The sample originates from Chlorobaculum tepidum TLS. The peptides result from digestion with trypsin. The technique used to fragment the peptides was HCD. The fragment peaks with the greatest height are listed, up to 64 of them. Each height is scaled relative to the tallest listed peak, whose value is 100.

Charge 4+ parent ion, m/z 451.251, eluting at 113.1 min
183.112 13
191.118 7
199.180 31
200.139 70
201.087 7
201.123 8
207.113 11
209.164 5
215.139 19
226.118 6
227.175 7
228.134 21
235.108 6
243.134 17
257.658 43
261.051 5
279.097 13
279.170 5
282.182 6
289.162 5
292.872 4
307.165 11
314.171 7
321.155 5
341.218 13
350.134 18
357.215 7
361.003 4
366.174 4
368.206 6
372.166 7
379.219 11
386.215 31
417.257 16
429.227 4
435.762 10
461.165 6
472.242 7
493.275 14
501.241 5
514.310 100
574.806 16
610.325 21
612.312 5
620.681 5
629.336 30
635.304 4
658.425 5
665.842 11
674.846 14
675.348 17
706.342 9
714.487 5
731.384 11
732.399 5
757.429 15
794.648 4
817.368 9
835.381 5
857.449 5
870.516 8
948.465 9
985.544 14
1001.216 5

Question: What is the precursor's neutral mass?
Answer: That works out to 1800.975 Da: (m/z − 1.00728) × 4.

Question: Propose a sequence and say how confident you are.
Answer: NLILEAYDLKDPNRK (high, 99%)

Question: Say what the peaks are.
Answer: 199.180: int LI-CO | 200.139: a_2+ | 201.087: int EA | 207.113: int AY-CO | 215.139: int LE-CO | 227.175: int LI | 228.134: b_2+ | 235.108: int AY | 243.134: int LE | 257.658: y_4++ | 279.097: int YD | 314.171: int LEA | 341.218: b_3+ | 350.134: int AYD | 357.215: int DLK | 368.206: int PNR | 379.219: y_6++ | 417.257: y_3+ | 435.762: y_7++ | 472.242: int DLKD | 493.275: y_8++ | 514.310: y_4+ | 574.806: y_9++ | 610.325: y_10++ | 612.312: y_5-NH3+ | 629.336: y_5+ | 665.842: y_11-H2O++ | 674.846: y_11++ | 675.348: y_11++ 13C | 731.384: y_12++ | 757.429: y_6+ | 870.516: y_7+ | 985.544: y_8+